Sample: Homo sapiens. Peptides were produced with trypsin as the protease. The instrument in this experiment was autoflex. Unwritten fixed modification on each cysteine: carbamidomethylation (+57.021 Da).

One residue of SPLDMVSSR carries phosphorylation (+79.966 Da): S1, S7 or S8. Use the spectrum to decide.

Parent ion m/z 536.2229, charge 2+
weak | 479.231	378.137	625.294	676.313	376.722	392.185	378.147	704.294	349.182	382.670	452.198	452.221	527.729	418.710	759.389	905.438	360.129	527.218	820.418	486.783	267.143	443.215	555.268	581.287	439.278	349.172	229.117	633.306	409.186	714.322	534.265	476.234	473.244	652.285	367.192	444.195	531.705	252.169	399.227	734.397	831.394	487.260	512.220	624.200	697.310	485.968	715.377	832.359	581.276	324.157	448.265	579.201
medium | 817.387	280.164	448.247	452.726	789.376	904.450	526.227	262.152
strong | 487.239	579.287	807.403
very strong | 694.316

The peptide is S[Phospho]PLDMVSSR; the site is S1. Looking at y5 at 579.287, y6 at 694.316 and y7 at 807.403, the match is with S1, not with S7. Judged by y5 at 579.287, y6 at 694.316 and y7 at 807.403, the fit is to S1 and not to S8.

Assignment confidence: near certain, 99%
Identified fragments: 694.316 y6 | 487.239 parent-H3PO4^2+ | 579.287 y5 | 807.403 y7 | 280.164 b3-H3PO4 | 448.247 y4 | 452.726 y8^2+ | 789.376 y7-H2O | 904.450 y8 | 526.227 b5-H3PO4 | 262.152 y2 | 625.294 b6-H3PO4 | 676.313 y6-H2O | 378.147 b3 | 349.182 y3 | 360.129 b3-H2O | 527.218 parent-H2O^2+ | 229.117 int. LD | 624.200 b5